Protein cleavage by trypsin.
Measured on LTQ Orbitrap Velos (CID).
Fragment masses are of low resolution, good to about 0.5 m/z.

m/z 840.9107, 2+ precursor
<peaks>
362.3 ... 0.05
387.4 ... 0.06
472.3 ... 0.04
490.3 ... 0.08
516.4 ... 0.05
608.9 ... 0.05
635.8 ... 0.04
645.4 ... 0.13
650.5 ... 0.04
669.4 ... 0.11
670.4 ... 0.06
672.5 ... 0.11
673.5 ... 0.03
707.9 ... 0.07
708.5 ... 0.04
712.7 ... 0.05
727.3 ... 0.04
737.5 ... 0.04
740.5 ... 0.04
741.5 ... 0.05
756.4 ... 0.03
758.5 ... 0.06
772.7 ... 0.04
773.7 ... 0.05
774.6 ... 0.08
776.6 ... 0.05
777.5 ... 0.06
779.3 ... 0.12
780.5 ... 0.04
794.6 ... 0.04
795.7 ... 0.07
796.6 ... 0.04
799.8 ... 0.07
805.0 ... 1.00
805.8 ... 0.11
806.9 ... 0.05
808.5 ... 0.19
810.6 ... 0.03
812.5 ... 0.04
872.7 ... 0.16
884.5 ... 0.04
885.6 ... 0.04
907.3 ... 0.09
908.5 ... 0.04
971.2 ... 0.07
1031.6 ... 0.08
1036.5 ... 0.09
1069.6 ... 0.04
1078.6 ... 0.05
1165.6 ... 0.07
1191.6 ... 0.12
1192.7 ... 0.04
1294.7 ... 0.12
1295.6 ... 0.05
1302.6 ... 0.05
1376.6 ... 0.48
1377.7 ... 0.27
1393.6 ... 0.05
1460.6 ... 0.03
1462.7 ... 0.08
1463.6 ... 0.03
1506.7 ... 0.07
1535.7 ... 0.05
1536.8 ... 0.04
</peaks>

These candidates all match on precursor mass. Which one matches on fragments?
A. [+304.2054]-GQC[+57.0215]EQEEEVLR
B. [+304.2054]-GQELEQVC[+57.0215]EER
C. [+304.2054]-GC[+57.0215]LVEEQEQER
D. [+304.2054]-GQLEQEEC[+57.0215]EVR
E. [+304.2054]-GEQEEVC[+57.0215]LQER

A, peptide [+304.2054]-GQC[+57.0215]EQEEEVLR.

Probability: 99%
What each peak is: 387.4 is y3 +VLR | 516.4 is y4 +E | 645.4 is y5 +E | 774.6 is y6 +E | 1031.6 is y8 +EQ | 1191.6 is y9 +C[+57.0215] | 362.3 is b1 +[+304.2054]-G | 490.3 is b2 +Q | 650.5 is b3 +C[+57.0215] | 779.3 is b4 +E | 907.3 is b5 +Q | 1036.5 is b6 +E | 1165.6 is b7 +E | 1294.7 is b8 +E | 1393.6 is b9 +V | 1506.7 is b10 +L | 756.4 is y6-18 | 884.5 is y7-18 | 1302.6 is y10-17 | 472.3 is b2-18 | 1376.6 is b9-17 | 908.5 is b5 isotope | 1192.7 is y9 isotope | 1295.6 is b8 isotope | 1377.7 is b9-17 isotope